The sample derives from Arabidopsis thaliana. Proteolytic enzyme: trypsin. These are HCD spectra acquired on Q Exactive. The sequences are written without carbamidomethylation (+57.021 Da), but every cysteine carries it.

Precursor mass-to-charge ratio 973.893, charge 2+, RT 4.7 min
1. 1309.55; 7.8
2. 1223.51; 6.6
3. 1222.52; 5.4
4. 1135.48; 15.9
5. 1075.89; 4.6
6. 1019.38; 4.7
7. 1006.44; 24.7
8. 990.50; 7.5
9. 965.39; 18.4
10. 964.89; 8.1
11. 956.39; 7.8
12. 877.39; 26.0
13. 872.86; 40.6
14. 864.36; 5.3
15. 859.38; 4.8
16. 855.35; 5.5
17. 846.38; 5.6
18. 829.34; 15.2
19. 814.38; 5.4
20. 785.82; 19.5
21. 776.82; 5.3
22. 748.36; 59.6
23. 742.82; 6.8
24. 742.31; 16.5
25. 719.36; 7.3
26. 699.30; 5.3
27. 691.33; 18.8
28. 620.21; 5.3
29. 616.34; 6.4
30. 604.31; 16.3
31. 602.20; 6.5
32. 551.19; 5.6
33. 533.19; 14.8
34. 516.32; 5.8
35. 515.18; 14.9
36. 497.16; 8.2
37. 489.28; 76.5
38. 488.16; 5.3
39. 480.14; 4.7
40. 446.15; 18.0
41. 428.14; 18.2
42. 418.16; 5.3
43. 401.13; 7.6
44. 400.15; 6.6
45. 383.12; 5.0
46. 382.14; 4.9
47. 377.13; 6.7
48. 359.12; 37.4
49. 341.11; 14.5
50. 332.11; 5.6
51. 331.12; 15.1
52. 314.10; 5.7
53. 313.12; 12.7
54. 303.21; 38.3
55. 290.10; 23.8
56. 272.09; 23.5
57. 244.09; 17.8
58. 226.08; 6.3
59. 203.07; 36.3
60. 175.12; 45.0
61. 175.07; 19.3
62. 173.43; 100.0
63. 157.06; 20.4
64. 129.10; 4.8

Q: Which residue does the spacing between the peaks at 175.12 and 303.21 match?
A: The match is lysine (K): gap 128.09, residue mass 128.09.

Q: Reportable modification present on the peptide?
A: No reportable modification.

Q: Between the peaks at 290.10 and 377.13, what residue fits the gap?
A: It works out to 87.03, which fits serine (S) (residue mass 87.03).

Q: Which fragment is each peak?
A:
y1: 175.12
y2: 303.21
y4: 489.28
y5: 604.31
y6: 691.33
y7: 748.36
y8: 877.39
y9: 1006.44
y10: 1135.48
y11: 1222.52
y12: 1309.55
y14(2+): 742.31
y15(2+): 785.82
y16(2+): 829.34
y17(2+): 872.86
b2: 203.07
b3: 290.10
b4: 377.13
b6: 551.19
y8-18: 859.38
y15-18(2+): 776.82
b3-18: 272.09
b4-18: 359.12
b5-18: 446.15
b6-18: 533.19
b7-18: 620.21
a2: 175.07
precursor-18(2+): 964.89
precursor-18(2+) isotope: 965.39
y11 isotope: 1223.51

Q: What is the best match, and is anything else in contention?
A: SDSSSSSSSEEEGSDGEKR
Probability: 99%